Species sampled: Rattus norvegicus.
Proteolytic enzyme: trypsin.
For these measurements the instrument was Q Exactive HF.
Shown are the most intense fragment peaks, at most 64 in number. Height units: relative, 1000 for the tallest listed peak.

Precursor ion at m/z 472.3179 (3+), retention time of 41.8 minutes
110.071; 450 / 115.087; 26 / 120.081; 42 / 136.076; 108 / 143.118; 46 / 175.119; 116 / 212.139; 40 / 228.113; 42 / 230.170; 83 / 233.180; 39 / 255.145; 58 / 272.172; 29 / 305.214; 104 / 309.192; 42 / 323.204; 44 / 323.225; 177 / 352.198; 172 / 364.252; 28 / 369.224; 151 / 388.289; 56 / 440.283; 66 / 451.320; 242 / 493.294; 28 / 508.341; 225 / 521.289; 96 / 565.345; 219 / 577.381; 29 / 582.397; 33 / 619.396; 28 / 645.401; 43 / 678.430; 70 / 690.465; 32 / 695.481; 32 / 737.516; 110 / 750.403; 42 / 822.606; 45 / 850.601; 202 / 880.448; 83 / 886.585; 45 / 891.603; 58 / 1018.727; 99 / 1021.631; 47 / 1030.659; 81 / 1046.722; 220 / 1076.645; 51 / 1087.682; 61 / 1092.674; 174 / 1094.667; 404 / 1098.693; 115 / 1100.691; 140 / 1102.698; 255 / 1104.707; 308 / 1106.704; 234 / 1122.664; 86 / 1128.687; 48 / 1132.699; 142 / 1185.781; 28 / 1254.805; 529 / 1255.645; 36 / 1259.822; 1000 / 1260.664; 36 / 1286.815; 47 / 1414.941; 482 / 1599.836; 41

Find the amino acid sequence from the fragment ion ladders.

With m/z 472.3179 and charge 3+, the precursor has a neutral mass of 1413.932 Da.

y ladder from the C-terminus, baseline water + proton = 19.018:
y1 175.119: +156.101 = R
y2 272.172: +97.053 = P
y3 369.224: +97.052 = P
y5 565.345: +196.121 = a gap that could be P + V
y6 678.430: +113.085 = L/I
MH+ - last y ion: 736.51 = K(+304.21) with the terminal +304.21

The b ions, taken from the N-terminus, build up from a proton (1.007):
b1 737.516: +736.509 = K(+304.21) with the terminal +304.21
b2 850.601: +113.085 = L/I
b4 1046.722: +196.121 = a gap that could be P + V
Final b -> MH+ less water: 350.21 = an unassigned stretch

These steps get as far as [+304.2071]-K[+304.2071]L[196.121 Da]PPR, leaving the gaps open. Any L could be I.

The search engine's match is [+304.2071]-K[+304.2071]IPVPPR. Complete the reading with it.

- PV: calculated 196.121, observed 196.121
Its calculated mass is 1413.932 Da, and the precursor gives 1413.932.

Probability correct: 0.99
Interpreted peaks: y1 = 175.119; y2-NH3 = 255.145; y2 = 272.172; tag ion = 305.214; y3-NH3 = 352.198; y3 = 369.224; y5 = 565.345; y6 = 678.430; b1 = 737.516; a2 = 822.606; b2 = 850.601; a4 = 1018.727; b4 = 1046.722; p = 1414.941